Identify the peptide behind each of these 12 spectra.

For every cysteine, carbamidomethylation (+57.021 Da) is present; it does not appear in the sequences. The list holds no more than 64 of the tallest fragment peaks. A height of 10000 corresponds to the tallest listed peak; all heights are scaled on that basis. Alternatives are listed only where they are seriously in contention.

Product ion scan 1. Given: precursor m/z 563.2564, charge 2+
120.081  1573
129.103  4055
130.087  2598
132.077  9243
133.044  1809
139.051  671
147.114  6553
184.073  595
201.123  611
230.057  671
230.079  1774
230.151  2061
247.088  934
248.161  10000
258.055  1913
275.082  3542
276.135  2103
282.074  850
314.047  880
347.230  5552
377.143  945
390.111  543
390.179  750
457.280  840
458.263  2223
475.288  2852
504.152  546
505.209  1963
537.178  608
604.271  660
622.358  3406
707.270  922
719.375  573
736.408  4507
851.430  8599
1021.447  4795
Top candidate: NCDNFQVTK [99%]
Explained intensity: 78%; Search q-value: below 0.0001; Order not shown by the fragments: N1-C2
Marked peaks:
120.081  1573 (immonium F)
129.103  4055 (y1-H2O)
130.087  2598 (y1-NH3)
132.077  9243 (?)
133.044  1809 (immonium C(cam))
139.051  671 (?)
147.114  6553 (y1)
184.073  595 (?)
201.123  611 (int VT)
230.057  671 (?)
230.079  1774 (int DN)
230.151  2061 (y2-H2O)
247.088  934 (a2)
248.161  10000 (y2)
258.055  1913 (b2-NH3)
275.082  3542 (b2)
276.135  2103 (int FQ)
282.074  850 (?)
314.047  880 (?)
347.230  5552 (y3)
377.143  945 (?)
390.111  543 (b3)
390.179  750 (int NFQ)
457.280  840 (y4-H2O)
458.263  2223 (y4-NH3)
475.288  2852 (y4)
504.152  546 (b4)
505.209  1963 (int DNFQ)
537.178  608 (int CDNF)
604.271  660 (?)
622.358  3406 (y5)
707.270  922 (?)
719.375  573 (y6-NH3)
736.408  4507 (y6)
851.430  8599 (y7)
1021.447  4795 (?)

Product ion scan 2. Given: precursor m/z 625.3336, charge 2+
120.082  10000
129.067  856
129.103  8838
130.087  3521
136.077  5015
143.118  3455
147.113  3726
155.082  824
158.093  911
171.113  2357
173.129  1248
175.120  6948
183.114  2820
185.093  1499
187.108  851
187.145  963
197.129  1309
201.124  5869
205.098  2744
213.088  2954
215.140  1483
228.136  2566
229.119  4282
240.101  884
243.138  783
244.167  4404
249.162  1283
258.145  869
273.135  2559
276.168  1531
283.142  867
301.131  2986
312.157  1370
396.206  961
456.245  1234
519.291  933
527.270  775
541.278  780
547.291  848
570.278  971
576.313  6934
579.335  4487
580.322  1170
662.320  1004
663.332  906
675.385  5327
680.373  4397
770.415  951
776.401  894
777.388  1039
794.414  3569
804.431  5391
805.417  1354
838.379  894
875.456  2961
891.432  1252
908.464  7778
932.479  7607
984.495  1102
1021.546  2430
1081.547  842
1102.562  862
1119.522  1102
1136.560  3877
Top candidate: IDLNNTGFVTR [99%]
Explained intensity: 36%; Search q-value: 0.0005; Order not shown by the fragments: G7-V9
Marked peaks:
120.082  10000 (immonium F)
129.067  856 (?)
129.103  8838 (?)
130.087  3521 (?)
136.077  5015 (?)
143.118  3455 (?)
147.113  3726 (?)
155.082  824 (?)
158.093  911 (y1-NH3)
171.113  2357 (?)
173.129  1248 (?)
175.120  6948 (y1)
183.114  2820 (?)
185.093  1499 (?)
187.108  851 (?)
187.145  963 (?)
197.129  1309 (?)
201.124  5869 (a2)
205.098  2744 (?)
213.088  2954 (?)
215.140  1483 (?)
228.136  2566 (?)
229.119  4282 (b2)
240.101  884 (?)
243.138  783 (?)
244.167  4404 (?)
249.162  1283 (?)
258.145  869 (?)
273.135  2559 (?)
276.168  1531 (y2)
283.142  867 (?)
301.131  2986 (?)
312.157  1370 (?)
396.206  961 (?)
456.245  1234 (b4)
519.291  933 (?)
527.270  775 (?)
541.278  780 (?)
547.291  848 (?)
570.278  971 (?)
576.313  6934 (?)
579.335  4487 (y5)
580.322  1170 (?)
662.320  1004 (?)
663.332  906 (?)
675.385  5327 (?)
680.373  4397 (y6)
770.415  951 (?)
776.401  894 (y7-H2O)
777.388  1039 (y7-NH3)
794.414  3569 (y7)
804.431  5391 (?)
805.417  1354 (?)
838.379  894 (?)
875.456  2961 (?)
891.432  1252 (y8-NH3)
908.464  7778 (y8)
932.479  7607 (?)
984.495  1102 (?)
1021.546  2430 (y9)
1081.547  842 (?)
1102.562  862 (?)
1119.522  1102 (?)
1136.560  3877 (y10)

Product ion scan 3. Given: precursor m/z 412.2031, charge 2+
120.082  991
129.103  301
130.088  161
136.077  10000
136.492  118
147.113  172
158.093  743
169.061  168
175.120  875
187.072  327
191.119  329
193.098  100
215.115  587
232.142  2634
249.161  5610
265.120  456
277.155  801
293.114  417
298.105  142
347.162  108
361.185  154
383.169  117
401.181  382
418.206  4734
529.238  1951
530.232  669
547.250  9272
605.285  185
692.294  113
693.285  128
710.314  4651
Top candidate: LYEGEGR [99%]
Explained intensity: 93%; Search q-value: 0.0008; Order not shown by the fragments: none
Marked peaks:
120.082  991 (?)
129.103  301 (?)
130.088  161 (?)
136.077  10000 (immonium Y)
136.492  118 (?)
147.113  172 (?)
158.093  743 (y1-NH3)
169.061  168 (int EG-H2O)
175.120  875 (y1)
187.072  327 (int EG)
191.119  329 (?)
193.098  100 (?)
215.115  587 (y2-NH3)
232.142  2634 (y2)
249.161  5610 (a2)
265.120  456 (y5-H2O++)
277.155  801 (b2)
293.114  417 (int YE)
298.105  142 (?)
347.162  108 (?)
361.185  154 (y3)
383.169  117 (?)
401.181  382 (y4-NH3)
418.206  4734 (y4)
529.238  1951 (y5-H2O)
530.232  669 (?)
547.250  9272 (y5)
605.285  185 (?)
692.294  113 (?)
693.285  128 (y6-NH3)
710.314  4651 (y6)

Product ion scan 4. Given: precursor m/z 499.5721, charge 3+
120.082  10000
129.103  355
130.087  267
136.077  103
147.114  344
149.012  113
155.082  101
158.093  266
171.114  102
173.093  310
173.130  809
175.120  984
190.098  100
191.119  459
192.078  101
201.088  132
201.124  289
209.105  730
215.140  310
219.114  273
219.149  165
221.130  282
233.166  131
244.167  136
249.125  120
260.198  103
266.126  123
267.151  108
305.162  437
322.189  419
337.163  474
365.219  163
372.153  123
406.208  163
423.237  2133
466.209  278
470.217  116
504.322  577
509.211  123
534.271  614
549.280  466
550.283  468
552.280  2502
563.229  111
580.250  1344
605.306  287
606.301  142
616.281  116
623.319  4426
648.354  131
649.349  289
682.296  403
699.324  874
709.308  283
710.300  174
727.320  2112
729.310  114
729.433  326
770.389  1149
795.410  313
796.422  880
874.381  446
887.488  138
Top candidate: AHQEGGFFAETFR [99%]
Explained intensity: 79%; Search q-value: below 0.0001; Order not shown by the fragments: A1-H2
Marked peaks:
120.082  10000 (immonium F)
129.103  355 (?)
130.087  267 (?)
136.077  103 (?)
147.114  344 (?)
149.012  113 (?)
155.082  101 (?)
158.093  266 (y1-NH3)
171.114  102 (?)
173.093  310 (int AE-CO)
173.130  809 (?)
175.120  984 (y1)
190.098  100 (?)
191.119  459 (int FA-CO)
192.078  101 (?)
201.088  132 (int AE)
201.124  289 (?)
209.105  730 (b2)
215.140  310 (?)
219.114  273 (int FA)
219.149  165 (?)
221.130  282 (int TF-CO)
233.166  131 (?)
244.167  136 (?)
249.125  120 (int TF)
260.198  103 (?)
266.126  123 (int HQ)
267.151  108 (?)
305.162  437 (y2-NH3)
322.189  419 (y2)
337.163  474 (b3)
365.219  163 (?)
372.153  123 (int QEGG)
406.208  163 (y3-NH3)
423.237  2133 (y3)
466.209  278 (b4)
470.217  116 (?)
504.322  577 (?)
509.211  123 (?)
534.271  614 (y4-H2O)
549.280  466 (?)
550.283  468 (?)
552.280  2502 (y4)
563.229  111 (b6-NH3)
580.250  1344 (b6)
605.306  287 (y5-H2O)
606.301  142 (?)
616.281  116 (?)
623.319  4426 (y5)
648.354  131 (?)
649.349  289 (?)
682.296  403 (?)
699.324  874 (a7)
709.308  283 (b7-H2O)
710.300  174 (b7-NH3)
727.320  2112 (b7)
729.310  114 (?)
729.433  326 (?)
770.389  1149 (y6)
795.410  313 (?)
796.422  880 (?)
874.381  446 (b8)
887.488  138 (?)

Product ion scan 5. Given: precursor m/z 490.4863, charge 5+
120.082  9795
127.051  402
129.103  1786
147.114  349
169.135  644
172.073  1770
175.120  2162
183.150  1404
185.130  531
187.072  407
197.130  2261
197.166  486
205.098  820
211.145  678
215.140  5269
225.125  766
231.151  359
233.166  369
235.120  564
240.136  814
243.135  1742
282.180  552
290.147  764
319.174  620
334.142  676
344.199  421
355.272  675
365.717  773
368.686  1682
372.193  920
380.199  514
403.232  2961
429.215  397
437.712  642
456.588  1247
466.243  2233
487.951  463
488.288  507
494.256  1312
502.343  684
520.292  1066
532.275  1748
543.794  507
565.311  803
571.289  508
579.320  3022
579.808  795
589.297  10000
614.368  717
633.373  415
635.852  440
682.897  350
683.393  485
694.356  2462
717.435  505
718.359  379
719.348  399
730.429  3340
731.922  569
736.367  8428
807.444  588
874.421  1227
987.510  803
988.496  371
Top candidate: KIIFTNVGNPHALGQKPLTFPR [99%]
Explained intensity: 26%; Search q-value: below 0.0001; Order not shown by the fragments: K1-I3, T5-N6, V7-N9, A12-G14, Q15-K16, T19-P21
Marked peaks:
120.082  9795 (immonium F)
127.051  402 (?)
129.103  1786 (?)
147.114  349 (?)
169.135  644 (b3-H2O++)
172.073  1770 (?)
175.120  2162 (y1)
183.150  1404 (?)
185.130  531 (?)
187.072  407 (?)
197.130  2261 (?)
197.166  486 (?)
205.098  820 (?)
211.145  678 (?)
215.140  5269 (?)
225.125  766 (?)
231.151  359 (?)
233.166  369 (?)
235.120  564 (?)
240.136  814 (?)
243.135  1742 (?)
282.180  552 (?)
290.147  764 (?)
319.174  620 (?)
334.142  676 (?)
344.199  421 (?)
355.272  675 (b3)
365.717  773 (y6++)
368.686  1682 (?)
372.193  920 (int TNVG)
380.199  514 (?)
403.232  2961 (?)
429.215  397 (?)
437.712  642 (?)
456.588  1247 (?)
466.243  2233 (?)
487.951  463 (y13+++)
488.288  507 (y13+++ 13C)
494.256  1312 (?)
502.343  684 (b4)
520.292  1066 (y4)
532.275  1748 (?)
543.794  507 (?)
565.311  803 (?)
571.289  508 (?)
579.320  3022 (?)
579.808  795 (?)
589.297  10000 (?)
614.368  717 (y11++)
633.373  415 (y5)
635.852  440 (?)
682.897  350 (y12++)
683.393  485 (y12++ 13C)
694.356  2462 (?)
717.435  505 (b6)
718.359  379 (?)
719.348  399 (?)
730.429  3340 (y6)
731.922  569 (b14++)
736.367  8428 (?)
807.444  588 (?)
874.421  1227 (?)
987.510  803 (?)
988.496  371 (?)

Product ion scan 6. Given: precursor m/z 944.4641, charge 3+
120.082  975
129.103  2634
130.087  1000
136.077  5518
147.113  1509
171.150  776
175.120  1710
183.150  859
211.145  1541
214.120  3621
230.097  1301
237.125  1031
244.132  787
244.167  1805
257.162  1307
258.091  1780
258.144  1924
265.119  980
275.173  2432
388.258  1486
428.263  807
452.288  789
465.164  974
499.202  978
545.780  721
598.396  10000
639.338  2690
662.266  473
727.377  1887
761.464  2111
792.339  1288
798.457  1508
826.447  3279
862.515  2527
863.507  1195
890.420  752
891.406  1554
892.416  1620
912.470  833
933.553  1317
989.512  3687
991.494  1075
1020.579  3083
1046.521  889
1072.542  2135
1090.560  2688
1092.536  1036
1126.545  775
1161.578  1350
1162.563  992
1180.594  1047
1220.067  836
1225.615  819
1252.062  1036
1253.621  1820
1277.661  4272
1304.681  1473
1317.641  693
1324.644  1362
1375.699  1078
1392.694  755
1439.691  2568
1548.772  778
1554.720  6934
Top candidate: VVDREQVYTYADDPCSATYPLIQK [99%]
Explained intensity: 71%; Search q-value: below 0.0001; Order not shown by the fragments: V1-Q6, A11-D12, P14-C15, P20-L21
Marked peaks:
120.082  975 (?)
129.103  2634 (y1-H2O)
130.087  1000 (y1-NH3)
136.077  5518 (immonium Y)
147.113  1509 (y1)
171.150  776 (a2)
175.120  1710 (?)
183.150  859 (int PL-CO)
211.145  1541 (int PL)
214.120  3621 (?)
230.097  1301 (int PC-CO)
237.125  1031 (int YT-CO)
244.132  787 (?)
244.167  1805 (?)
257.162  1307 (y2-H2O)
258.091  1780 (int PC)
258.144  1924 (y2-NH3)
265.119  980 (int YT)
275.173  2432 (y2)
388.258  1486 (y3)
428.263  807 (?)
452.288  789 (int PLIQ)
465.164  974 (int YADD)
499.202  978 (?)
545.780  721 (b9++)
598.396  10000 (y5)
639.338  2690 (y11++)
662.266  473 (?)
727.377  1887 (b6)
761.464  2111 (y6)
792.339  1288 (?)
798.457  1508 (a7)
826.447  3279 (b7)
862.515  2527 (y7)
863.507  1195 (?)
890.420  752 (?)
891.406  1554 (?)
892.416  1620 (?)
912.470  833 (?)
933.553  1317 (y8)
989.512  3687 (b8)
991.494  1075 (?)
1020.579  3083 (y9)
1046.521  889 (?)
1072.542  2135 (b9-H2O)
1090.560  2688 (b9)
1092.536  1036 (?)
1126.545  775 (?)
1161.578  1350 (?)
1162.563  992 (?)
1180.594  1047 (?)
1220.067  836 (?)
1225.615  819 (?)
1252.062  1036 (?)
1253.621  1820 (b10)
1277.661  4272 (y11)
1304.681  1473 (?)
1317.641  693 (?)
1324.644  1362 (?)
1375.699  1078 (?)
1392.694  755 (y12)
1439.691  2568 (b12)
1548.772  778 (?)
1554.720  6934 (b13)

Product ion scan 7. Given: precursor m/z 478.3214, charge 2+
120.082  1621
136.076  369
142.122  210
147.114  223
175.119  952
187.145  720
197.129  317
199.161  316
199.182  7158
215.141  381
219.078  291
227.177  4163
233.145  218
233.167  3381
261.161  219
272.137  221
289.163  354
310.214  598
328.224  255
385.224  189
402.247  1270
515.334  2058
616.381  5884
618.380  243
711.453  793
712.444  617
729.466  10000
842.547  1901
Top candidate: LLLTLLNR [99%]
Explained intensity: 84%; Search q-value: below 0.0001; Order not shown by the fragments: none
Marked peaks:
120.082  1621 (?)
136.076  369 (?)
142.122  210 (?)
147.114  223 (?)
175.119  952 (y1)
187.145  720 (int LT-CO)
197.129  317 (int LT-H2O)
199.161  316 (?)
199.182  7158 (a2)
215.141  381 (int LT)
219.078  291 (?)
227.177  4163 (b2)
233.145  218 (?)
233.167  3381 (?)
261.161  219 (?)
272.137  221 (y2-NH3)
289.163  354 (y2)
310.214  598 (int LLT-H2O)
328.224  255 (int LLT)
385.224  189 (y3-NH3)
402.247  1270 (y3)
515.334  2058 (y4)
616.381  5884 (y5)
618.380  243 (?)
711.453  793 (y6-H2O)
712.444  617 (y6-NH3)
729.466  10000 (y6)
842.547  1901 (y7)

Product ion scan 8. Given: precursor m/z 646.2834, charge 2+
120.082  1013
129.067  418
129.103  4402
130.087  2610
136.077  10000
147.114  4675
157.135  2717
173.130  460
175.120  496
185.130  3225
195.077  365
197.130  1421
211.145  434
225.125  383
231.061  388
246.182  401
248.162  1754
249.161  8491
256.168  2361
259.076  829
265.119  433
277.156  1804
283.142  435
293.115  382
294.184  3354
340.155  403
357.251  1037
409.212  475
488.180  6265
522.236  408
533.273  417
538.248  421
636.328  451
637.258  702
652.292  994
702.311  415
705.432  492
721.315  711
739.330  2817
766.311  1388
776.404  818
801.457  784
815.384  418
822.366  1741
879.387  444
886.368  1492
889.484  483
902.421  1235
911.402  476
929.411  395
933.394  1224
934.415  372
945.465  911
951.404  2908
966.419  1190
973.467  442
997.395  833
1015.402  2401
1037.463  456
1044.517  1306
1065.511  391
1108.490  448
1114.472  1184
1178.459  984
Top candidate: LYEM(+15.99)SNEDFK [99%]
Explained intensity: 58%; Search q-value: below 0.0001; Order not shown by the fragments: none
Marked peaks:
120.082  1013 (immonium F)
129.067  418 (?)
129.103  4402 (y1-H2O)
130.087  2610 (y1-NH3)
136.077  10000 (immonium Y)
147.114  4675 (y1)
157.135  2717 (?)
173.130  460 (?)
175.120  496 (?)
185.130  3225 (?)
195.077  365 (?)
197.130  1421 (?)
211.145  434 (?)
225.125  383 (?)
231.061  388 (?)
246.182  401 (?)
248.162  1754 (?)
249.161  8491 (a2)
256.168  2361 (?)
259.076  829 (?)
265.119  433 (int YE-CO)
277.156  1804 (b2)
283.142  435 (?)
293.115  382 (int YE)
294.184  3354 (y2)
340.155  403 (?)
357.251  1037 (?)
409.212  475 (y3)
488.180  6265 (?)
522.236  408 (?)
533.273  417 (?)
538.248  421 (y4)
636.328  451 (?)
637.258  702 (?)
652.292  994 (y5)
702.311  415 (?)
705.432  492 (?)
721.315  711 (y6-H2O)
739.330  2817 (y6)
766.311  1388 (?)
776.404  818 (?)
801.457  784 (?)
815.384  418 (?)
822.366  1741 (y7-CH4SO)
879.387  444 (?)
886.368  1492 (y7)
889.484  483 (?)
902.421  1235 (?)
911.402  476 (?)
929.411  395 (?)
933.394  1224 (?)
934.415  372 (?)
945.465  911 (?)
951.404  2908 (y8-CH4SO)
966.419  1190 (?)
973.467  442 (?)
997.395  833 (y8-H2O)
1015.402  2401 (y8)
1037.463  456 (?)
1044.517  1306 (?)
1065.511  391 (?)
1108.490  448 (?)
1114.472  1184 (y9-CH4SO)
1178.459  984 (y9)

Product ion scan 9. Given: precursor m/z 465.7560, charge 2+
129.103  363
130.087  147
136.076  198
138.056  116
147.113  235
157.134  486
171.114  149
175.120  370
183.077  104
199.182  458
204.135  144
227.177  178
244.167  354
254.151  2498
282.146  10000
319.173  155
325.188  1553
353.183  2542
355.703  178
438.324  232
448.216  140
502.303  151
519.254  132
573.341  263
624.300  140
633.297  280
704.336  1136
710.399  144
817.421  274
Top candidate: ILANAEGSR [90%]
Explained intensity: 14%; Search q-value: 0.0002; Order not shown by the fragments: G7-S8
Marked peaks:
129.103  363 (?)
130.087  147 (?)
136.076  198 (?)
138.056  116 (?)
147.113  235 (?)
157.134  486 (?)
171.114  149 (?)
175.120  370 (y1)
183.077  104 (?)
199.182  458 (a2)
204.135  144 (?)
227.177  178 (b2)
244.167  354 (?)
254.151  2498 (?)
282.146  10000 (?)
319.173  155 (y3)
325.188  1553 (?)
353.183  2542 (?)
355.703  178 (?)
438.324  232 (?)
448.216  140 (y4)
502.303  151 (?)
519.254  132 (y5)
573.341  263 (?)
624.300  140 (?)
633.297  280 (y6)
704.336  1136 (y7)
710.399  144 (?)
817.421  274 (y8)

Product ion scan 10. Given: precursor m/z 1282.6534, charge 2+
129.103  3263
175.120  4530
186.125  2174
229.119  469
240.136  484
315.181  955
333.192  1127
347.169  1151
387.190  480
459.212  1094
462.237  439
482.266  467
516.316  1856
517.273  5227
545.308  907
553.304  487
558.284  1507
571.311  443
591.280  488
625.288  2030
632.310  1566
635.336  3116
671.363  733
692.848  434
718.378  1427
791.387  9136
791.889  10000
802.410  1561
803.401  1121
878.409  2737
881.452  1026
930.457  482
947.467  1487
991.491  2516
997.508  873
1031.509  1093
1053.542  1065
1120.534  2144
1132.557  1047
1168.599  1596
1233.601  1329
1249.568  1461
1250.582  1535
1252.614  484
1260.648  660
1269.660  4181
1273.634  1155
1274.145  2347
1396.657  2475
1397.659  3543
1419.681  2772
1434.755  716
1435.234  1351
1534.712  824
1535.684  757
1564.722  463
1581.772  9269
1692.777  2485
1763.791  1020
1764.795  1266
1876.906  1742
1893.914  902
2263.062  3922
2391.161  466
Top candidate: VETEVIPVSPEDVPNREEQLER [90%]
Explained intensity: 24%; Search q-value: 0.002; Order not shown by the fragments: V1-E2, T3-E4, P7-E11, V13-R16, Q19-E21
Marked peaks:
129.103  3263 (?)
175.120  4530 (y1)
186.125  2174 (?)
229.119  469 (b2)
240.136  484 (?)
315.181  955 (?)
333.192  1127 (?)
347.169  1151 (?)
387.190  480 (?)
459.212  1094 (b4)
462.237  439 (?)
482.266  467 (?)
516.316  1856 (?)
517.273  5227 (?)
545.308  907 (y4)
553.304  487 (?)
558.284  1507 (b5)
571.311  443 (?)
591.280  488 (?)
625.288  2030 (int PVSPED)
632.310  1566 (?)
635.336  3116 (?)
671.363  733 (b6)
692.848  434 (y11++)
718.378  1427 (?)
791.387  9136 (?)
791.889  10000 (?)
802.410  1561 (?)
803.401  1121 (y6)
878.409  2737 (?)
881.452  1026 (b16++)
930.457  482 (?)
947.467  1487 (y16++)
991.491  2516 (?)
997.508  873 (?)
1031.509  1093 (?)
1053.542  1065 (y18++)
1120.534  2144 (?)
1132.557  1047 (?)
1168.599  1596 (y20++)
1233.601  1329 (?)
1249.568  1461 (?)
1250.582  1535 (?)
1252.614  484 (y10-NH3)
1260.648  660 (?)
1269.660  4181 (y10)
1273.634  1155 (p-H2O++)
1274.145  2347 (p-NH3++)
1396.657  2475 (?)
1397.659  3543 (?)
1419.681  2772 (?)
1434.755  716 (?)
1435.234  1351 (?)
1534.712  824 (?)
1535.684  757 (?)
1564.722  463 (?)
1581.772  9269 (?)
1692.777  2485 (?)
1763.791  1020 (?)
1764.795  1266 (?)
1876.906  1742 (y16-NH3)
1893.914  902 (y16)
2263.062  3922 (?)
2391.161  466 (?)

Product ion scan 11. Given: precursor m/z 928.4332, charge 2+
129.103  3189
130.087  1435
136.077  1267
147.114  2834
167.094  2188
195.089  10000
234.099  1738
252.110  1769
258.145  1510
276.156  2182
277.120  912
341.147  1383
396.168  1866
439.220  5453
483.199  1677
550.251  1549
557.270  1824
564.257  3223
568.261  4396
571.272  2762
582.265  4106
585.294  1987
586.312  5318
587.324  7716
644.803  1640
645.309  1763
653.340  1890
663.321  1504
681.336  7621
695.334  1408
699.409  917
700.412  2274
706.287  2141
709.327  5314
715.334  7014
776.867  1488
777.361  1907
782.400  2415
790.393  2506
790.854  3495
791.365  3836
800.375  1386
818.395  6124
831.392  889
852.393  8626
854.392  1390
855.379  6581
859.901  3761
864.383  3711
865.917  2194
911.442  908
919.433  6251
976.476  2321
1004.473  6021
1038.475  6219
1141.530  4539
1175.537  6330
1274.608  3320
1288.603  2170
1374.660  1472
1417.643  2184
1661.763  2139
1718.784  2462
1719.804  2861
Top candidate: HGGSGSVVHWHFEYEK [99%]
Explained intensity: 77%; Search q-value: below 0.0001; Order not shown by the fragments: S4-G5
Marked peaks:
129.103  3189 (y1-H2O)
130.087  1435 (y1-NH3)
136.077  1267 (immonium Y)
147.114  2834 (y1)
167.094  2188 (a2)
195.089  10000 (b2)
234.099  1738 (b3-H2O)
252.110  1769 (b3)
258.145  1510 (y2-H2O)
276.156  2182 (y2)
277.120  912 (int FE)
341.147  1383 (?)
396.168  1866 (b5)
439.220  5453 (y3)
483.199  1677 (b6)
550.251  1549 (y4-H2O)
557.270  1824 (?)
564.257  3223 (b7-H2O)
568.261  4396 (y4)
571.272  2762 (b11++)
582.265  4106 (b7)
585.294  1987 (?)
586.312  5318 (?)
587.324  7716 (?)
644.803  1640 (b12++)
645.309  1763 (b12++ 13C)
653.340  1890 (a8)
663.321  1504 (b8-H2O)
681.336  7621 (b8)
695.334  1408 (?)
699.409  917 (?)
700.412  2274 (?)
706.287  2141 (?)
709.327  5314 (b13++)
715.334  7014 (y5)
776.867  1488 (?)
777.361  1907 (?)
782.400  2415 (?)
790.393  2506 (a9)
790.854  3495 (b14++)
791.365  3836 (?)
800.375  1386 (b9-H2O)
818.395  6124 (b9)
831.392  889 (y14++)
852.393  8626 (y6)
854.392  1390 (?)
855.379  6581 (b15++)
859.901  3761 (y15++)
864.383  3711 (?)
865.917  2194 (?)
911.442  908 (?)
919.433  6251 (p-H2O++)
976.476  2321 (a10)
1004.473  6021 (b10)
1038.475  6219 (y7)
1141.530  4539 (b11)
1175.537  6330 (y8)
1274.608  3320 (y9)
1288.603  2170 (b12)
1374.660  1472 (?)
1417.643  2184 (b13)
1661.763  2139 (y14)
1718.784  2462 (y15)
1719.804  2861 (?)

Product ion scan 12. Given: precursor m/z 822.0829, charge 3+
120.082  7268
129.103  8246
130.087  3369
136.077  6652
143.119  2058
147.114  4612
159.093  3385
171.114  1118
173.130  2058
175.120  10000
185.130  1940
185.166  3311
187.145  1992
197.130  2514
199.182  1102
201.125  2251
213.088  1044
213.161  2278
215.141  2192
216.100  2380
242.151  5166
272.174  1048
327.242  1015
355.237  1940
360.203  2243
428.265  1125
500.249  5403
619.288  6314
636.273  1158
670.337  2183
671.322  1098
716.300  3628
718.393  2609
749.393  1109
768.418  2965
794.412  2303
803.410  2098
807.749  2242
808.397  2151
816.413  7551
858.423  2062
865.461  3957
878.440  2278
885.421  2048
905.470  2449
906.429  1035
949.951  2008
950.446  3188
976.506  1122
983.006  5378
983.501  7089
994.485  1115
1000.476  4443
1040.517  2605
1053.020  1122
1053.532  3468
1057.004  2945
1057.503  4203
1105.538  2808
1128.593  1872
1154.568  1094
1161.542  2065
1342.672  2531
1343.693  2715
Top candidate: RVEDGNFSTVPLRDEFLENAR [90%]
Explained intensity: 32%; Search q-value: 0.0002; Protein's organism: Arabidopsis thaliana; Order not shown by the fragments: V2-E3, G5-N6, F7-V10, P11-D14, F16-E18, N19-A20
Marked peaks:
120.082  7268 (immonium F)
129.103  8246 (?)
130.087  3369 (?)
136.077  6652 (?)
143.119  2058 (?)
147.114  4612 (?)
159.093  3385 (?)
171.114  1118 (?)
173.130  2058 (?)
175.120  10000 (y1)
185.130  1940 (?)
185.166  3311 (?)
187.145  1992 (?)
197.130  2514 (?)
199.182  1102 (?)
201.125  2251 (?)
213.088  1044 (?)
213.161  2278 (?)
215.141  2192 (?)
216.100  2380 (?)
242.151  5166 (?)
272.174  1048 (?)
327.242  1015 (?)
355.237  1940 (?)
360.203  2243 (y3)
428.265  1125 (?)
500.249  5403 (b4)
619.288  6314 (?)
636.273  1158 (?)
670.337  2183 (?)
671.322  1098 (b6)
716.300  3628 (?)
718.393  2609 (?)
749.393  1109 (y6)
768.418  2965 (?)
794.412  2303 (?)
803.410  2098 (?)
807.749  2242 (?)
808.397  2151 (?)
816.413  7551 (p-NH3+++)
858.423  2062 (b15++)
865.461  3957 (?)
878.440  2278 (y7)
885.421  2048 (?)
905.470  2449 (?)
906.429  1035 (?)
949.951  2008 (?)
950.446  3188 (?)
976.506  1122 (?)
983.006  5378 (y17++)
983.501  7089 (y17++ 13C)
994.485  1115 (?)
1000.476  4443 (?)
1040.517  2605 (y18++)
1053.020  1122 (b18++)
1053.532  3468 (?)
1057.004  2945 (?)
1057.503  4203 (?)
1105.538  2808 (b10)
1128.593  1872 (?)
1154.568  1094 (y20++)
1161.542  2065 (?)
1342.672  2531 (y11-NH3)
1343.693  2715 (?)

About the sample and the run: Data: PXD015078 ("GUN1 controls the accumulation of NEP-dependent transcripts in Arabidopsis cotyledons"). Species: Arabidopsis thaliana. Digestion enzyme: trypsin. The spectra were recorded on Q Exactive.